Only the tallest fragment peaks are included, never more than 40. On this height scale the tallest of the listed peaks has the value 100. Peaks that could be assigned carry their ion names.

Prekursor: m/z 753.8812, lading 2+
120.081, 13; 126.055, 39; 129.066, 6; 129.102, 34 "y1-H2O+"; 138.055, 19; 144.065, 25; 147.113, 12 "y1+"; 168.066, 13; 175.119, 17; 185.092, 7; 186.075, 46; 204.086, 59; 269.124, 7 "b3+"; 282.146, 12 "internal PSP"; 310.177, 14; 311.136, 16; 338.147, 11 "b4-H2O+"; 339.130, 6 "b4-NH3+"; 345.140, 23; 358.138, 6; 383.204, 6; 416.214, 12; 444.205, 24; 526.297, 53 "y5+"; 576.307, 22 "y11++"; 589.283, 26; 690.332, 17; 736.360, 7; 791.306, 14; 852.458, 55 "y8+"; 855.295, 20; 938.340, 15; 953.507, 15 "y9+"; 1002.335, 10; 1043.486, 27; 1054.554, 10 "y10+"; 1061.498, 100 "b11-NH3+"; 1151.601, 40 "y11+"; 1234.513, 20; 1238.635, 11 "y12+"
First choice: NGPSPTTPQTPGPQK
Assignment confidence: firm
Formula: C64H103N19O23; Calculated monoisotopic mass: 1505.7474 Da; Precursor error: +0.3 ppm; Share of listed intensity explained: 44%; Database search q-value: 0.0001; From protein: Centrosomal protein of 170 kDa protein B (Cep170b, Q80U49); Neutral mass: 1505.748 Da; Order not shown by the fragments: N1-P3, P8-T10, P11-Q14

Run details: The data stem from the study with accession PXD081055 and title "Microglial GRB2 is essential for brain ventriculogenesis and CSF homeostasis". Organism(s): Mus musculus. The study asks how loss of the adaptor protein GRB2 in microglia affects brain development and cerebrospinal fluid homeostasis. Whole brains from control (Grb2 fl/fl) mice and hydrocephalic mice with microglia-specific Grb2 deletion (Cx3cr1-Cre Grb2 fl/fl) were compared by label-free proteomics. Conditions of this sample: material: whole brain; genotype: wild type (Grb2 fl/fl control). Digestion: trypsin. Mass spectrometer: Q Exactive Plus. Fragmentation method: HCD.